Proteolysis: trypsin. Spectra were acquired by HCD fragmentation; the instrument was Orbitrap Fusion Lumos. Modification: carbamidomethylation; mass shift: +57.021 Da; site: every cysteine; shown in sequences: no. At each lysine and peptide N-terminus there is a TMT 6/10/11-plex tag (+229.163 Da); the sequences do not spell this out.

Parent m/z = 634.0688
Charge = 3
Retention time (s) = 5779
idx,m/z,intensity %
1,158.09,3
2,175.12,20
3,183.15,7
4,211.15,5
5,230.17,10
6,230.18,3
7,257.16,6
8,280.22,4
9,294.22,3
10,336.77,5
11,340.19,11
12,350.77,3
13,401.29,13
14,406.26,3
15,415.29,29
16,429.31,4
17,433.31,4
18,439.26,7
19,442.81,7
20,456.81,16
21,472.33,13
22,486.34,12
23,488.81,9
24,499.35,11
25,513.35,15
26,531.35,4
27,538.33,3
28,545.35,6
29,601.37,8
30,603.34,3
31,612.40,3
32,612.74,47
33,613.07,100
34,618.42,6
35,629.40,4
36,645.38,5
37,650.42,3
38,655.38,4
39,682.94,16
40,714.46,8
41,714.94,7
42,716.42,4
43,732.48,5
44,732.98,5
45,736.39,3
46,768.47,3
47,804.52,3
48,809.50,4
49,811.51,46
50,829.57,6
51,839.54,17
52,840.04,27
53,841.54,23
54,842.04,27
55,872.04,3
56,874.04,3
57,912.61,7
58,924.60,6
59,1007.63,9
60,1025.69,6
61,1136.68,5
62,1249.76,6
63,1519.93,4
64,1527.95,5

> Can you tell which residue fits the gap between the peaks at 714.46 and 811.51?
The match is proline (P): gap 97.05, residue mass 97.05.

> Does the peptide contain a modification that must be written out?
The answer is yes: oxidation on M4.

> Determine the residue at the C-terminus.
R, arginine.

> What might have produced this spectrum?
KLEM(+15.99)IPLEVVVR
Confidence in the match: secure, 99%

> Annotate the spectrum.
y1 at 175.12, y4 at 472.33, y5 at 601.37, y6 at 714.46, y7 at 811.51, y7^2 at 406.26, y8 at 924.60, b1^2 at 294.22, b2^2 at 350.77, b3 at 829.57, b3^2 at 415.29, b4^2 at 488.81, b5^2 at 545.35, b7^2 at 650.42, b8^2 at 714.94, b9 at 1527.95, y1-NH3 at 158.09, y2-NH3 at 257.16, y9-CH4SO at 1007.63, y10-CH4SO at 1136.68, y11-CH4SO at 1249.76, b4-CH4SO at 912.61, b5-CH4SO at 1025.69, prec-CH4SO^3 at 612.74, internal PLE at 340.19, internal PLEV at 439.26, internal PLEVV at 538.33, tag ion at 230.17, prec-CH4SO^3+i at 613.07